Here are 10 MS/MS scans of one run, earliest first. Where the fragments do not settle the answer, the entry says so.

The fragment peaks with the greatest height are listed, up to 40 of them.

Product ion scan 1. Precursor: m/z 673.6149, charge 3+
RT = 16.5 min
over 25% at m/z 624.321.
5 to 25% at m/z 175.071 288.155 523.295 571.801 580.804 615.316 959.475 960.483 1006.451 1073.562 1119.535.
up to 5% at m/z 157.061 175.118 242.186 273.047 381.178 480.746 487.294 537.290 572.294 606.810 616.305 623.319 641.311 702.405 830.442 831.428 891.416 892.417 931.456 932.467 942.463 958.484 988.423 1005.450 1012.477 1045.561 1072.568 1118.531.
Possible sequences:
* S[Phospho]ASSDTSEELNSQDSPKR isolated at M+1 (confidence 25%)
* SASS[Phospho]DTSEELNSQDSPKR isolated at M+1 (confidence 10%)
* SAS[Phospho]SDTSEELNSQDSPKR isolated at M+1 (confidence 10%)
* anything else (confidence 55%)
What each peak is, assuming the first:
y1	175.12
y4	487.29
y8	931.46
y8 M+1	932.47

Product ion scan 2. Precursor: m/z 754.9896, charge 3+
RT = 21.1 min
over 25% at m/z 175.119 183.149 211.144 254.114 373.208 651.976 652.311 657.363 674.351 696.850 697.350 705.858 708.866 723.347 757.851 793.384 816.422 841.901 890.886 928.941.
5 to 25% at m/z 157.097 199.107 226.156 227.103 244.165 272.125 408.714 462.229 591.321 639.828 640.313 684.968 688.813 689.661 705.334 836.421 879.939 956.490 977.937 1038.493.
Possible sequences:
* LPSSPAS[Phospho]PS[Phospho]PKGT[Phospho]PEKASER (confidence 80%)
* anything else (confidence 20%)
What each peak is:
y1	175.12
a2	183.15
b2	211.14
int PSS-H2O	254.11
int PSS	272.13
y7^2	408.71
y4	462.23
y11-H3PO4^2	591.32
y11^2	640.31
y13-H3PO4^2	723.35
y7	816.42
y16-H3PO4^2	890.89
y9-H3PO4	956.49

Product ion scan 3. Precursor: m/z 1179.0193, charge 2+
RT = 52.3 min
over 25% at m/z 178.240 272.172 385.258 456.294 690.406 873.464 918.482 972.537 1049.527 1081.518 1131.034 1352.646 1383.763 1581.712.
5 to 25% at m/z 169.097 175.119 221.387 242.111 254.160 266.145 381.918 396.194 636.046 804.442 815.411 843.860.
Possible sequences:
* PTS[Phospho]PTPDGTASSEMNNPHAIPR (confidence 50%)
* PTSPT[Phospho]PDGTASSEMNNPHAIPR (confidence 15%)
* PT[Phospho]SPTPDGTASSEMNNPHAIPR (confidence 15%)
* PTSPTPDGT[Phospho]ASSEMNNPHAIPR (confidence 5%)
* anything else (confidence 15%)
What each peak is, assuming the first:
y1	175.12
y2-H2O	254.16
y2	272.17
y3	385.26
y4	456.29
y6	690.41
y7	804.44
y8	918.48
y9	1049.53
y21-H3PO4^2	1081.52
y12	1352.65

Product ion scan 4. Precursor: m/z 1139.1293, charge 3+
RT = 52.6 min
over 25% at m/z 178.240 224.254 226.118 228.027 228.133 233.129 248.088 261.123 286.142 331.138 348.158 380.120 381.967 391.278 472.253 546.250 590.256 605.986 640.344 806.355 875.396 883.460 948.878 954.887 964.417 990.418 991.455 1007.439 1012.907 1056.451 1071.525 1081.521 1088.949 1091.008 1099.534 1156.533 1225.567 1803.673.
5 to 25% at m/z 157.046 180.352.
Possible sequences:
* SLDRPAKDS[Phospho]EGSSDSDADELAT[Phospho]PYSNQGLDN isolated at M+1 (confidence 25%)
* SLDRPAKDSEGSSDS[Phospho]DADELAT[Phospho]PYSNQGLDN isolated at M+1 (confidence 15%)
* SLDRPAKDSEGS[Phospho]SDSDADELAT[Phospho]PYSNQGLDN isolated at M+1 (confidence 15%)
* SLDRPAKDSEGSS[Phospho]DSDADELAT[Phospho]PYSNQGLDN isolated at M+1 (confidence 15%)
* anything else (confidence 30%)
What each peak is, assuming the first:
y2	248.09
int GLD	286.14
int PYS	348.16
b4	472.25
y5	546.25
b10^2	590.26
b6	640.34
b8	883.46
b18-NH3^2	948.88
y9-NH3	990.42
y9	1007.44
b19-H2O^2	1012.91
b10-H3PO4	1081.52
b12-H3PO4	1225.57

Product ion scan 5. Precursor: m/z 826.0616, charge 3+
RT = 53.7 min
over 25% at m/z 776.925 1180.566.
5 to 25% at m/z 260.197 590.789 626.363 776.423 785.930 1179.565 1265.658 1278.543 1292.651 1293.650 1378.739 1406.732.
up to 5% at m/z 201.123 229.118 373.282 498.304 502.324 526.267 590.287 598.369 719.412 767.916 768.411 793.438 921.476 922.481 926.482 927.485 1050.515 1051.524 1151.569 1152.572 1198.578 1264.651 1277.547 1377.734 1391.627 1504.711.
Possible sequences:
* DHIKDSFHSLRDSVPS[Phospho]LQGEK isolated at M+1 (confidence 20%)
* DHIKDSFHSLRDS[Phospho]VPSLQGEK isolated at M+1 (confidence 20%)
* anything else (confidence 60%)
What each peak is, assuming the first:
b10^2	590.79
y14-H3PO4^2	767.92
y14-H3PO4^2 M+1	768.41
y9-H3PO4	926.48
y9-H3PO4 M+1	927.49
b19-H3PO4^2	1051.52
a10	1152.57
b10	1180.57

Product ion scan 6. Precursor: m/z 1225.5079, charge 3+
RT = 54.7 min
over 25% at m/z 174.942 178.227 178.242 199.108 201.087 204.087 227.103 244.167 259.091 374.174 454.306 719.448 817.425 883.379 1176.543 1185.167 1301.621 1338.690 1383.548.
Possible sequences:
* AEEAASASADGDPS[Phospho]GEEEEPEVTSSDTGAPVS[Phospho]PLPK isolated at M+1 (confidence 20%)
* AEEAAS[Phospho]ASADGDPSGEEEEPEVTSSDTGAPVS[Phospho]PLPK isolated at M+1 (confidence 20%)
* AEEAASAS[Phospho]ADGDPSGEEEEPEVTSSDTGAPVS[Phospho]PLPK isolated at M+1 (confidence 20%)
* anything else (confidence 40%)
What each peak is, assuming the first:
int EP-CO	199.11
b2	201.09
int EP	227.10
y2	244.17
int EE	259.09
y4	454.31
y7-H3PO4	719.45
y7	817.43
y14-H3PO4	1338.69

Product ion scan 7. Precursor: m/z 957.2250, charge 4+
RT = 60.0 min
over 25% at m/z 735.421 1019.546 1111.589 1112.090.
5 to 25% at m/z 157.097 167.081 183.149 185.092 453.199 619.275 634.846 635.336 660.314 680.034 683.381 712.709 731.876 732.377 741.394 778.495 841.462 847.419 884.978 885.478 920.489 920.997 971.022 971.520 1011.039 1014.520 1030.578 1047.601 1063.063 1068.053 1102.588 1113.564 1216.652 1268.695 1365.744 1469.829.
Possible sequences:
* IAKT[Phospho]PSPPEEPSPLPSPT[Phospho]ASPN[Deamidated]HTLAPASPAPVRPR (confidence 60%)
* anything else (confidence 40%)
What each peak is:
int PPEE	453.20
b6-H2O	660.31
y14^2	735.42
y16^2	841.46
y17^2	884.98
y17^2 M+1	885.48
y18^2	920.49
y18^2 M+1	921.00
y10-NH3	1030.58
y10	1047.60
y22-H3PO4^2	1102.59
y14	1469.83

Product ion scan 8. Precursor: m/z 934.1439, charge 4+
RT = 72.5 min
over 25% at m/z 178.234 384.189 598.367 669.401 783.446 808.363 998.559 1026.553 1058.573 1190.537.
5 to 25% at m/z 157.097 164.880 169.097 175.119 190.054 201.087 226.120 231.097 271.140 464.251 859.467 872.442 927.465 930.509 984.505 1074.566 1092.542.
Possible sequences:
* GVNFAEEPM[Oxidation]RS[Phospho]DSEN[Deamidated]GEEEEAAEAGAFNAPVINR (confidence 55%)
* anything else (confidence 45%)
What each peak is:
b2	157.10
y1	175.12
b3	271.14
y5	598.37
y6	669.40
y7	783.45
y8	930.51
y10	1058.57

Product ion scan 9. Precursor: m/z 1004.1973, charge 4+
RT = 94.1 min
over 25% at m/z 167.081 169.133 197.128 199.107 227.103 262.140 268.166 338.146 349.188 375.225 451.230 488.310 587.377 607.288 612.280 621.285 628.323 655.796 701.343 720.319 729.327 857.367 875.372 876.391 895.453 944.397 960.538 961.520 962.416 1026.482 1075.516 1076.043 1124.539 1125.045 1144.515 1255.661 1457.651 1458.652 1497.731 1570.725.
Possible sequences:
* AEHIC[Carbamidomethyl]TYSLS[Phospho]PSELPVASVEKDS[Phospho]PES[Phospho]PFEVIIDK (confidence 60%)
* AEHIC[Carbamidomethyl]TYSLS[Phospho]PSELPVAS[Phospho]VEKDSPES[Phospho]PFEVIIDK (confidence 25%)
* anything else (confidence 15%)
What each peak is, assuming the first:
int PV-CO	169.13
int PV	197.13
int PE-CO	199.11
int PE	227.10
y2	262.14
int PVA	268.17
b3	338.15
y3	375.23
b4	451.23
y4	488.31
y5	587.38
b11-H3PO4^2	621.29
b13-H3PO4^2	729.33
b7-H2O	857.37
b7	875.37
b8-H2O	944.40
y8	960.54
y18-H3PO4^2	1026.48
y20-H3PO4^2	1124.54
y20-H3PO4^2 M+1	1125.05
b10-H3PO4	1144.52
y11-H3PO4	1255.66
b14-H3PO4	1570.73

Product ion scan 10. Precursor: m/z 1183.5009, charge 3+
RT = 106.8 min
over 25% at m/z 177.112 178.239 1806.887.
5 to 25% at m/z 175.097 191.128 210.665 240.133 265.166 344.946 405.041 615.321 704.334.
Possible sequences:
* AAPLTS[Phospho]KS[Phospho]WMEDNAFRT[Phospho]DNGNNLLPFQDR (confidence 15%)
* AAPLT[Phospho]S[Phospho]KS[Phospho]WMEDNAFRTDNGNNLLPFQDR (confidence 15%)
* AAPLT[Phospho]S[Phospho]KSWMEDNAFRT[Phospho]DNGNNLLPFQDR (confidence 10%)
* AAPLT[Phospho]SKS[Phospho]WMEDNAFRT[Phospho]DNGNNLLPFQDR (confidence 10%)
* anything else (confidence 50%)
What each peak is, assuming the first:
b3	240.13

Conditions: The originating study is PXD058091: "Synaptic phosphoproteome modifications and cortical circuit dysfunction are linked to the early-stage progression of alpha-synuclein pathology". Species sampled: Mus musculus. Cortex homogenized in ammonium bicarbonate with inhibitors, acetone precipitated, reduced/alkylated (iodoethanol), barocycler trypsin digestion, C18 desalting, PolyMAC phosphopeptide enrichment; nanoLC C18 160-min gradient, Orbitrap Fusion Lumos DDA HCD. Sample conditions: strain: C57; material: sensorimotor cortex homogenate; treatment: monomeric alpha-synuclein (control); time: 3 months post-injection; extract: phosphopeptide enrichment (PolyMAC). The protease used was trypsin. Fragmentation by HCD; spectra measured on Orbitrap Fusion Lumos.